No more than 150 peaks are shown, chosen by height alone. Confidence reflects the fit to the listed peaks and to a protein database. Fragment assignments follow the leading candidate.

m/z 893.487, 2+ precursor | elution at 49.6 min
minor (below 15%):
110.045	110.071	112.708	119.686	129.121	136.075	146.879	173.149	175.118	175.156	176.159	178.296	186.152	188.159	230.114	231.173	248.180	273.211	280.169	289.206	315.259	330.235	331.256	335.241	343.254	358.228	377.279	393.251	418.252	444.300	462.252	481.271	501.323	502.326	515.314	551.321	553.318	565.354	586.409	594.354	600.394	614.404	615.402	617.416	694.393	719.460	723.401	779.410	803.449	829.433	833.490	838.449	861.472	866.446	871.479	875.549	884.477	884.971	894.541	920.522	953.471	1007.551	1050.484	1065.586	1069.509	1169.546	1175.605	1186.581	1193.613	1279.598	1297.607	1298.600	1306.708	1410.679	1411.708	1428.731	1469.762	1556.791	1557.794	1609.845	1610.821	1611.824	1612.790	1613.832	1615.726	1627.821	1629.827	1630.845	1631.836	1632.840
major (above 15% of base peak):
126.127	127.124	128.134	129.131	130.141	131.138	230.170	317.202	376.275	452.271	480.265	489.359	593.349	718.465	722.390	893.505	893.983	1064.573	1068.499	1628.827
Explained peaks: tag ion (230.170); tag reporter (127.124); tag reporter (130.141); tag reporter (131.138); tag reporter (126.127); tag reporter (129.131); y1 (376.275); tag reporter (128.134); b2 (480.265); b1 (317.202); y4 (718.465); b4 (722.390); b3 (593.349); b8 (1068.499); y2 (489.359); a2 (452.271); y8 (1064.573); b10 (1297.607); a1 (289.206); a3 (565.354); b6 (866.446); b5 (779.410); y9 (1193.613); y6 (920.522); parent-H2O++ (884.477); y10 (1306.708); b9 (1169.546); y3 (617.416); y11 (1469.762); b8 M+1 (1069.509); y3-NH3 (600.394); a4 (694.393); parent-H2O++ M+1 (884.971); tag ion M+1 (231.173); b2-H2O (462.252); y5 (833.490); y1 M+1 (377.279); b2 M+1 (481.271); b10 M+1 (1298.600); y9-H2O (1175.605); y7 (1007.551); b3 M+1 (594.354); a6 (838.449); int. TQ (230.114); b11 (1410.679); b10-H2O (1279.598); b7 (953.471); b8-H2O (1050.484); immonium Y (136.075); y8 M+1 (1065.586)
Leading candidate: [TMT6plex]-SYLEGSSDTQLK[TMT6plex] (99%)
Monoisotopic mass: 1784.9562 Da; Cleavages seen: 11 of 11; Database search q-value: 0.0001; Source protein: Probable ATP-dependent RNA helicase DDX20 (Ddx20, Q9JJY4); Position in protein: 673-684; Species: Mus musculus; Observed mass: 1784.959 Da; Stretches of unproven order: none

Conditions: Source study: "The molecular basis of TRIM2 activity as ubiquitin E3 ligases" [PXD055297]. Species in the dataset: Homo sapiens and Mus musculus. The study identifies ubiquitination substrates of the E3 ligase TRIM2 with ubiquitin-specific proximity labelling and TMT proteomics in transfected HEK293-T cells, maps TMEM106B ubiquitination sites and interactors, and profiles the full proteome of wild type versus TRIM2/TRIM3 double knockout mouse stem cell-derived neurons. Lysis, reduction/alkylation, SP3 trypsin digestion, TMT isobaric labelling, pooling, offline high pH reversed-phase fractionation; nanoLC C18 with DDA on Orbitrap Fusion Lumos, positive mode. Conditions of this sample: method: TMT isobaric labelling, high pH reversed-phase fractionation, nanoLC-MS/MS DDA; fraction: fraction 11. Peptides were produced with trypsin as the protease. Method used for fragmentation: HCD.